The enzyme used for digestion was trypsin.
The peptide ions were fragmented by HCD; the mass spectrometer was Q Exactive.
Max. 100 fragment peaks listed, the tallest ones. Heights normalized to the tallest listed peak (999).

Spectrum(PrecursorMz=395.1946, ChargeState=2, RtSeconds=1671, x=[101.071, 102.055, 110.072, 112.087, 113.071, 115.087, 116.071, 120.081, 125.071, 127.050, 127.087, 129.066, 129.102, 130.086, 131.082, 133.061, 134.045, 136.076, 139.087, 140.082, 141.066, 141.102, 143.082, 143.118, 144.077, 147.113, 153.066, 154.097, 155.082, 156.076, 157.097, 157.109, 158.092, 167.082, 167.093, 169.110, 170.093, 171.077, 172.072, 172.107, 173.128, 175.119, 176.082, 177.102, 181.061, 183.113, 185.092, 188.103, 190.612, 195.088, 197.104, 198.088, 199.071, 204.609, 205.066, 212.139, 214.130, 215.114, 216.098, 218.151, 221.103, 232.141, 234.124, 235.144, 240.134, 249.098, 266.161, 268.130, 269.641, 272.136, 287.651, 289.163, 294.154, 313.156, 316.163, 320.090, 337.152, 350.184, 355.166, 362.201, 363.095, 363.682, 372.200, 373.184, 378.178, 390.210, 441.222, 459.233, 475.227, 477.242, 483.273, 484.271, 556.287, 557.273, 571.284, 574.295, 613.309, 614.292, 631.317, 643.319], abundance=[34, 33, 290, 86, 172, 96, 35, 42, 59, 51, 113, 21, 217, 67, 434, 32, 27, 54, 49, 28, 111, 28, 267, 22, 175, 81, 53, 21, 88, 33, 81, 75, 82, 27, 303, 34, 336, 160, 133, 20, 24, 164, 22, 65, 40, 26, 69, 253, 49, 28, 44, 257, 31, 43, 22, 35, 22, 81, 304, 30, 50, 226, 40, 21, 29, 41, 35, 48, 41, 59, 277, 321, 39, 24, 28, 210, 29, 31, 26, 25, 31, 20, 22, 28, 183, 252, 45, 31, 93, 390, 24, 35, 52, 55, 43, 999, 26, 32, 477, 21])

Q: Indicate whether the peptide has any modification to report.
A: Yes, list carbamidomethylation on the N-terminus.

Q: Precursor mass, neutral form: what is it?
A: 788.375 Da. Working: subtract the proton mass 1.00728 from the m/z, then multiply by 2.

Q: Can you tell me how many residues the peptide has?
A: 8 amino acid residues.

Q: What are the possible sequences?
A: [Carbamidomethyl]-TGPSTGGR
Posterior probability: 85%

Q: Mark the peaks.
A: 175.119: y_1 | 232.141: y_2 | 289.163: y_3 | 390.210: y_4 | 477.242: y_5 | 574.295: y_6 | 287.651: y_6 2+ | 631.317: y_7 | 316.163: y_7 2+ | 216.098: b_2 | 157.109: y_1-H2O | 158.092: y_1-NH3 | 214.130: y_2-H2O | 215.114: y_2-NH3 | 272.136: y_3-NH3 | 372.200: y_4-H2O | 373.184: y_4-NH3 | 459.233: y_5-H2O | 556.287: y_6-H2O | 557.273: y_6-NH3 | 613.309: y_7-H2O | 614.292: y_7-NH3 | 198.088: b_2-H2O | 131.082: a_1 | 188.103: a_2 | 127.087: int. GP-CO | 155.082: int. GP | 157.097: int. PS-CO | 167.082: int. PS-H2O | 185.092: int. PS | 112.087: imm(R-NH3)

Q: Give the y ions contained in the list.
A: y1, y2, y3, y4, y5, y6 and y7.

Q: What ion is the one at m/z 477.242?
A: mz=477.242; ion=y_5; description=the last 5 residues (STGGR), charge 1+

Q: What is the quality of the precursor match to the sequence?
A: The error is -3.8 ppm, given a calculated m/z of 395.1961.

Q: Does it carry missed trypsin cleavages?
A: The peptide contains none.